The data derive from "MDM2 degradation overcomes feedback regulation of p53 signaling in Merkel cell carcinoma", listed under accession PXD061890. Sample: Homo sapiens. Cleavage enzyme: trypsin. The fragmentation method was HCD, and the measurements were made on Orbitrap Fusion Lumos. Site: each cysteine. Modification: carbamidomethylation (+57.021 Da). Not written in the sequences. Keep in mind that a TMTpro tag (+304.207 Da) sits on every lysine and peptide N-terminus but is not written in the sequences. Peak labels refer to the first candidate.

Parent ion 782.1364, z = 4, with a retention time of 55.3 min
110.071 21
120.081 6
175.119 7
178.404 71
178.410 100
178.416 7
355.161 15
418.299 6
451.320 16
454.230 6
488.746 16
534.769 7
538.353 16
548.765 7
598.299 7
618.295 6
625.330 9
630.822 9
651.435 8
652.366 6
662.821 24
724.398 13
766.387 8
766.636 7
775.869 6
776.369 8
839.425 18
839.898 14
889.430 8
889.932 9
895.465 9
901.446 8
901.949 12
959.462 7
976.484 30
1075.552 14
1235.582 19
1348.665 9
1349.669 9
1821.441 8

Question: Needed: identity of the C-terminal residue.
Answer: R = arginine.

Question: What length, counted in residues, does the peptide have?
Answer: Number of residues: 23.

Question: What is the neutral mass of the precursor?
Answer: Computed: 3124.516 Da. Method: (m/z − 1.00728) × 4.

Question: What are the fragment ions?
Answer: y1 +R (175.12), y5 (625.33), y6 +V (724.40), y7 +D (839.43), y8 +H (976.48), y8(2+) (488.75), y9 +V (1075.55), y10 +C (1235.58), y10(2+) (618.30), y11 +I (1348.67), y15(2+) (901.45), y19(3+) (776.37), b1 +I (418.30), b3 +SM[Oxidation] (652.37), b5 +FC (959.46), b6(2+) +H (548.77), b7(2+) +V (598.30), b8(2+) +E (662.82), b10(2+) +PE (775.87), b11(2+) +Q (839.90), b12(2+) +V (889.43), b5-64 (895.47), int PEQ (355.16), int PEQV (454.23), imm. H (110.07), imm. F (120.08), b12(2+) isotope (889.93), y15(2+) isotope (901.95), y11 isotope (1349.67)

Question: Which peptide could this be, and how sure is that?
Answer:
* ISM[Oxidation]FCHVEPEQVICVHDVSSIYR, secure, 99%

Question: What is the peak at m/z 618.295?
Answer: At m/z 618.295 the ion is y10(2+), which denotes the last 10 residues (CVHDVSSIYR), charge 2+.